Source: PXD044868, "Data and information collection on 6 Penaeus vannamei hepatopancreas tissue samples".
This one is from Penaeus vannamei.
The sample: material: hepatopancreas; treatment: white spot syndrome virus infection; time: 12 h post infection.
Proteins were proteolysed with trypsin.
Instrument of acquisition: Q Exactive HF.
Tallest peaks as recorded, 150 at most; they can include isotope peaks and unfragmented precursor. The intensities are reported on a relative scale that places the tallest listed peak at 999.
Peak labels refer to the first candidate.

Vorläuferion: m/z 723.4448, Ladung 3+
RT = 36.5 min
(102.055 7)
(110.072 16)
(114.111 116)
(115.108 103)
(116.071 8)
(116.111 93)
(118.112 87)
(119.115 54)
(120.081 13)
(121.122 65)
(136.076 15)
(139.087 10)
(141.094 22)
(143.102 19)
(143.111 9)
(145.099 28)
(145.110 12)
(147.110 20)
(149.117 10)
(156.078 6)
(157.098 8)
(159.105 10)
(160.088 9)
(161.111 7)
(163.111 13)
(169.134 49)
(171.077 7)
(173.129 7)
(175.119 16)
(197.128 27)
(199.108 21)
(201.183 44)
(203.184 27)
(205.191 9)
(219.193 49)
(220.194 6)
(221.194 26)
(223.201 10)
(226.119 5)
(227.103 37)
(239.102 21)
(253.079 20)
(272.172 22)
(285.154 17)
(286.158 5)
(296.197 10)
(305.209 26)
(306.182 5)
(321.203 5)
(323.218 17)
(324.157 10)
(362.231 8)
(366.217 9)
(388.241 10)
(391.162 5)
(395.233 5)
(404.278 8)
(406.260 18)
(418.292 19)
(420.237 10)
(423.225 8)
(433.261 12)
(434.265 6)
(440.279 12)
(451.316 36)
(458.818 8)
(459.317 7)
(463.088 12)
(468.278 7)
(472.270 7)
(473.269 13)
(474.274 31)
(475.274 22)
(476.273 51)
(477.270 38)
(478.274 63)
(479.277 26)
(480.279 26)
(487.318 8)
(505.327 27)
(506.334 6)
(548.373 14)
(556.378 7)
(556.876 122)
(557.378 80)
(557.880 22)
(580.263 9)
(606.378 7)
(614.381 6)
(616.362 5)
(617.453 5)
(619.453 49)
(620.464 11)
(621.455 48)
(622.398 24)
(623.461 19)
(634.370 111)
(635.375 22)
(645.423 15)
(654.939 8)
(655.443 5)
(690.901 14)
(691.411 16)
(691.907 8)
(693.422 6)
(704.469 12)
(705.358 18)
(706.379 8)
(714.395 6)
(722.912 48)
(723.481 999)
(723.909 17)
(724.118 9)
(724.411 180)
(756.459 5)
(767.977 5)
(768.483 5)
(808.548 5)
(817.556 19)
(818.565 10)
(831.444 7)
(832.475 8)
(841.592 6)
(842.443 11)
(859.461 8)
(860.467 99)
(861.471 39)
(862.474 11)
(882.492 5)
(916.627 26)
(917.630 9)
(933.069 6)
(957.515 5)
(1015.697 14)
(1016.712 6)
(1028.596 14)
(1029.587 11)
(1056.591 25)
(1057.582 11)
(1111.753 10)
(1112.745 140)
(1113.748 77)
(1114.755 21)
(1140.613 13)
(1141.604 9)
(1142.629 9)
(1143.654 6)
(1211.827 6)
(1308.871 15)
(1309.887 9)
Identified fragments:
ion	m/z
y1	175.12
y2	272.17
y3	704.47
y4	817.56
y5	916.63
y5(2+)	458.82
y6	1015.70
y7	1112.75
y7(2+)	556.88
y8	1211.83
y9	1308.87
y9(2+)	654.94
y11(2+)	767.98
b1	406.26
b2	505.33
b3	634.37
b5	860.47
b6	957.52
b7	1056.59
b2-18	487.32
b3-18	616.36
a3	606.38
a5	832.48
a7	1028.60
internal VPV	296.20
internal PEP	324.16
internal PEPV	423.23
immonium E	102.06
tag reporter	114.11
tag reporter	115.11
tag reporter	116.11
tag reporter	118.11
tag reporter	119.12
tag reporter	121.12
y5(2+)+i	459.32
b2+i	506.33
y7(2+)+i	557.38
y7(2+)+2i	557.88
b3+i	635.38
y9(2+)+i	655.44
y11(2+)+i	768.48
y4+i	818.57
b5+i	861.47
b5+2i	862.47
y5+i	917.63
y7+i	1113.75
y7+2i	1114.76
Peptide: [+304.2054]-TVEPEPVPVVIK[+304.2054]PR
Probability correct: 0.99
Could also be: none
Modified residues: an iTRAQ 8-plex tag on the N-terminus and an iTRAQ 8-plex tag on K12 | Chemical formula: C86[13C]14H170N24[15N]2O26 | Calculated monoisotopic mass: 2167.3190 Da | Precursor error: -3.0 ppm | Explained intensity: 37% | Cleavages seen: 12 of 13 | Protein match: Lamin-B receptor of TUDOR domain-containing protein (C7M84_001898, A0A3R7QHT8) | Taxon: Penaeus vannamei | Residues the ladder does not order: P4-E5